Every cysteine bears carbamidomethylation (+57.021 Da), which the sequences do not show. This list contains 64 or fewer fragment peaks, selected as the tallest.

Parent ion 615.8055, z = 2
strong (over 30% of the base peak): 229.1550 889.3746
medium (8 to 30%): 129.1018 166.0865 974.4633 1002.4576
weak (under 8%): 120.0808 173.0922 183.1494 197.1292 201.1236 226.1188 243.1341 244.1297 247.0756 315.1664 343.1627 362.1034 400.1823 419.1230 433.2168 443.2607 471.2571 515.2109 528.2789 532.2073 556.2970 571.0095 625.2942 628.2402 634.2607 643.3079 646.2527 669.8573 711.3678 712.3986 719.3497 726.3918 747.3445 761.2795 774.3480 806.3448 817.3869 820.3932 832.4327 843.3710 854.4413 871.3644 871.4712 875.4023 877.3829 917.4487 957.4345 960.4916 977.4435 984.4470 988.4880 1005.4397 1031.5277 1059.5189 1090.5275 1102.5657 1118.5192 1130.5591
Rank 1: KDGGLGDMDIPL
Estimated probability: 0.99
Mods: none
Theoretical neutral mass: 1229.5962 Da
Bonds covered: 7 of 11
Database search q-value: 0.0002
From protein: Probable peroxiredoxin prdx-3 (prdx-3, Q21824)
Residues: 119-130
Specificity: one end was not made by the enzyme
Ions assigned:
* 229.1550 = y2
* 889.3746 = b9
* 1002.4576 = b10
* 974.4633 = a10
* 643.3079 = b7
* 244.1297 = b2
* 871.3644 = b9-H2O
* 471.2571 = b5
* 984.4470 = b10-H2O
* 419.1230 = internal-GDMD
* 774.3480 = b8
* 226.1188 = b2-H2O
* 528.2789 = b6
* 247.0756 = internal-DM
* 343.1627 = internal-DGGL
* 625.2942 = b7-H2O
* 443.2607 = a5
* 362.1034 = internal-DMD

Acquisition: The specimen is from Caenorhabditis elegans. Recorded for this sample: strain: syp-4::ha(ie29); gfp::cosa-1(meIs8); genotype: HA-tagged SYP-4, GFP-tagged COSA-1; material: meiotic nuclei from germline; time: young adult (48 hours after L1); medium: peptone-enriched nematode growth medium with E. coli OP50; treatment: bait: anti-HA antibody (SYP-4::HA); extract: anti-HA immunoprecipitation, in-gel digestion. Peptides were generated by digestion with chymotrypsin.